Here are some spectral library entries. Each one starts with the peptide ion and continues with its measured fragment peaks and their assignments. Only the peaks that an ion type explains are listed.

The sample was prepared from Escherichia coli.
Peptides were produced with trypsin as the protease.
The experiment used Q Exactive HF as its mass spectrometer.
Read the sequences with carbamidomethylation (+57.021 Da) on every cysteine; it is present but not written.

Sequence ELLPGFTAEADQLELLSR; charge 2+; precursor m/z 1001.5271
155.082 85 int. PG
175.118 63 y(1)
215.139 140 a(2)
225.123 42 b(2)-H2O
243.133 354 b(2)
244.140 50 y(2)-H2O
262.150 97 y(2)
302.150 107 int. PGF
315.130 63 int. ADQ
356.218 53 b(3)
375.236 59 y(3)
403.198 69 int. PGFT
428.213 58 int. ADQL
474.233 53 int. PGFTA
488.319 82 y(4)
603.277 84 int. PGFTAE
617.362 51 y(5)
657.364 37 b(6)
730.450 58 y(6)
814.915 98 y(15)-H2O^2
823.922 999 y(15)^2
858.506 87 y(7)
880.464 149 y(16)^2
973.531 130 y(8)
1044.568 181 y(9)
1173.610 176 y(10)
1244.644 183 y(11)
1345.696 249 y(12)
1492.757 54 y(13)
1549.787 76 y(14)
1646.840 336 y(15)
ID confidence: 99%

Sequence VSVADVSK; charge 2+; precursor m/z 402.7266
72.081 999 imm V
130.088 19 y(1)-NH3
147.112 47 y(1)
234.144 60 y(2)
268.165 33 b(3)-H2O
309.676 18 y(6)^2
333.215 28 y(3)
357.212 21 b(4)
373.171 22 int. SVAD
448.239 23 y(4)
454.229 10 b(5)-H2O
472.239 18 b(5)
519.276 95 y(5)
618.345 211 y(6)
705.376 142 y(7)
ID confidence: 99%

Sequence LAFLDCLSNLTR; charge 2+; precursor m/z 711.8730
120.081 999 imm F
157.135 263 a(2)
175.122 150 y(1)
233.167 330 int. FL-CO
261.161 145 int. FL
274.124 57 int. CL
332.195 437 b(3)
503.294 89 y(4)
590.326 276 y(5)
619.815 62 y(10)^2
703.412 138 y(6)
863.438 283 y(7)
978.466 716 y(8)
1091.551 272 y(9)
1238.619 137 y(10)
ID confidence: 99%